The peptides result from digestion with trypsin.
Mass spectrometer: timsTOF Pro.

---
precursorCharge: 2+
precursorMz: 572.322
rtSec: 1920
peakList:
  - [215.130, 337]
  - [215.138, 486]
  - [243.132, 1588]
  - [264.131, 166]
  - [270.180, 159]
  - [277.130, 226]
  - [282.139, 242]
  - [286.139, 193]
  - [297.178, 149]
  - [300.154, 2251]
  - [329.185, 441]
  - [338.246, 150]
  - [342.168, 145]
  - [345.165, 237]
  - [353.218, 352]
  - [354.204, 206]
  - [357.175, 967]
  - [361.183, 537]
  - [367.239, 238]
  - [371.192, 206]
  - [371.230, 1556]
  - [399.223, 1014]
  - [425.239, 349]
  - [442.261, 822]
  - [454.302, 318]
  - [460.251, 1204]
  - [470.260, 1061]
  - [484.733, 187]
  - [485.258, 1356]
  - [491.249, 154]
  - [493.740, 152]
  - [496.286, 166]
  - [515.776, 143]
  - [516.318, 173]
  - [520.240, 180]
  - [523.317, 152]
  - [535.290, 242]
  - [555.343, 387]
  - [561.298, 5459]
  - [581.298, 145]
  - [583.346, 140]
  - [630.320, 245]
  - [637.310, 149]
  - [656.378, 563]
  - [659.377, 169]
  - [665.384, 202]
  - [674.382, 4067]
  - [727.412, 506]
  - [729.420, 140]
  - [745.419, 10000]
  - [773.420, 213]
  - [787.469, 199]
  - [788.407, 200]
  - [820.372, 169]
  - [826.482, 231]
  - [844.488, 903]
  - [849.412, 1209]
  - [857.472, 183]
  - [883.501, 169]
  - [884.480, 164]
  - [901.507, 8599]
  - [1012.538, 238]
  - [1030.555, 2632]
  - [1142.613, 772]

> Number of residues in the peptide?
The peptide has 11 residues.

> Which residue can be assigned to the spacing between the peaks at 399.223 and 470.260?
Peak-to-peak difference 71.037; matches alanine (A), residue mass 71.037.

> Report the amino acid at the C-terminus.
The residue is arginine (R).

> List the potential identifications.
IEGVALTVEGR (very strong)

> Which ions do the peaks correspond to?
a2: 215.14
b2: 243.13
internal EGV: 286.14
b3: 300.15
y6-NH3++: 329.19
internal EGVA: 357.18
y3: 361.18
a4: 371.23
b4: 399.22
y4: 460.25
b5: 470.26
y10++: 515.78
y5: 561.30
b6: 583.35
y6-H2O: 656.38
y6: 674.38
y7-H2O: 727.41
y7: 745.42
y8-H2O: 826.48
y8: 844.49
y9-H2O: 883.50
y9-NH3: 884.48
y9: 901.51
y10-H2O: 1012.54
y10: 1030.56

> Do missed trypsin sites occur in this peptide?
None present.

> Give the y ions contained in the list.
y3, y4, y5, y6, y7, y8, y9 and y10.